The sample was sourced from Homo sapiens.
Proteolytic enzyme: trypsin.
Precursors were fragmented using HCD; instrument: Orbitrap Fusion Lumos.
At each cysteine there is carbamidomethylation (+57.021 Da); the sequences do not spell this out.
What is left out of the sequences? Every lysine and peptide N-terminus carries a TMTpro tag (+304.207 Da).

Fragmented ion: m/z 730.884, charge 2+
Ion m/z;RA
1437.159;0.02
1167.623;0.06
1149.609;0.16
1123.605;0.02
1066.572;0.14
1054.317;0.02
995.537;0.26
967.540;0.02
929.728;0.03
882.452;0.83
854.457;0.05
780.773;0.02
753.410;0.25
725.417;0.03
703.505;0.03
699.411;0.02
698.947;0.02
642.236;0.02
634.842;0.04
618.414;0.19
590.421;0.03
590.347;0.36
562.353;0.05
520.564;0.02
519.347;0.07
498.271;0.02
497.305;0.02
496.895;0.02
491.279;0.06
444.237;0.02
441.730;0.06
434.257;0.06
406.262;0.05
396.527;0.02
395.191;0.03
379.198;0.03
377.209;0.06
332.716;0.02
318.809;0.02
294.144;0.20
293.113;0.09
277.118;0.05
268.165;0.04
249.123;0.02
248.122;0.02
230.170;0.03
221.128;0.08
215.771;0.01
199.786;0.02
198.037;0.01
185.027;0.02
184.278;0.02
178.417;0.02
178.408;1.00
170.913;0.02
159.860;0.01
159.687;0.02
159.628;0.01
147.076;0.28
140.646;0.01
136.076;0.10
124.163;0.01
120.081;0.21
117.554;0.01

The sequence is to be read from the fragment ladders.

The precursor ion at m/z 730.884 carries charge 2+, so its neutral mass is 1459.753 Da.

From the C-terminus, the y series, with water plus one proton (19.018) as its origin:
y1 147.076: +128.058 = Q
y2 294.144: +147.068 = F
y3 395.191: +101.047 = T
Intact peptide (MH+) less the final y ion: 1065.57 = a gap of unknown composition

Reading the b ions from the N-terminus, with a proton (1.007) as the start:
b1 434.257: +433.250 = E with the terminal +304.21
b2 491.279: +57.022 = G
b3 590.347: +99.068 = V
b4 753.410: +163.063 = Y
b5 882.452: +129.042 = E
b6 995.537: +113.085 = L/I
b7 1066.572: +71.035 = A
b8 1167.623: +101.051 = T
What is left from the last b ion to MH+ less water: 275.13 = a gap that may be F + Q (this step gives no order)

Sequence matched: EGVYELATFQ (theoretical mass 1459.752 Da). The ladders do not distinguish L from I.

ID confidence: high
Annotation: 147.076: y1; 294.144: y2; 395.191: y3; 434.257: b1; 491.279: b2; 590.347: b3; 753.410: b4; 882.452: b5; 995.537: b6; 1066.572: b7; 1167.623: b8; 277.118: y2-NH3; 1149.609: b8-H2O; 406.262: a1; 562.353: a3; 725.417: a4; 854.457: a5; 967.540: a6; 221.128: internal TF-CO; 249.123: internal TF; 293.113: internal YE; 120.081: imm. F; 136.076: imm. Y